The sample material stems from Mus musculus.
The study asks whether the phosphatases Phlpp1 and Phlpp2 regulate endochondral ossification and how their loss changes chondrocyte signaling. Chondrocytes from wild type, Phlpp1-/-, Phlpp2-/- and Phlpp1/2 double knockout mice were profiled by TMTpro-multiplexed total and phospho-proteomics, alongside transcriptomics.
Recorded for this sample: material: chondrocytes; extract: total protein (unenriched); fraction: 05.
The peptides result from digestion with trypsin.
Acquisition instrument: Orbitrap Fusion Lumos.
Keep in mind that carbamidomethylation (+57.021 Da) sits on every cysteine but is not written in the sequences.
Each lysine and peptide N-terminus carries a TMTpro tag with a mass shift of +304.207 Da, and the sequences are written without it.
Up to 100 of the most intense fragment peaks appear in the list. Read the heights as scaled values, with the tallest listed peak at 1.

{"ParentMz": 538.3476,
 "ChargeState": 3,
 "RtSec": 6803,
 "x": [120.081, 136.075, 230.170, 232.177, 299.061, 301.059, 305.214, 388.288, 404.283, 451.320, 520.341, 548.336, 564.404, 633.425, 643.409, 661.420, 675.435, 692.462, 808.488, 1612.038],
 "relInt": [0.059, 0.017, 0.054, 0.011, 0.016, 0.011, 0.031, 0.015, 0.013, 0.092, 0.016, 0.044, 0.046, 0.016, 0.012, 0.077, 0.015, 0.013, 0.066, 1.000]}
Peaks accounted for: 451.32 [y1] | 564.40 [y2] | 692.46 [y3] | 404.28 [b1] | 548.34 [b3] | 661.42 [b4] | 808.49 [b5] | 675.44 [y3-NH3] | 643.41 [b4-H2O] | 520.34 [a3] | 633.43 [a4] | 120.08 [immonium F] | 305.21 [intact tag]
Best match: VGSIFLQLK [very strong]
Mods: only the fixed ones | Calculated monoisotopic mass: 1612.0209 Da | Matched intensity: 31% | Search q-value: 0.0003 | From protein: COMM domain-containing protein 7 (Commd7, Q8BG94) | Measured neutral mass: 1612.021 Da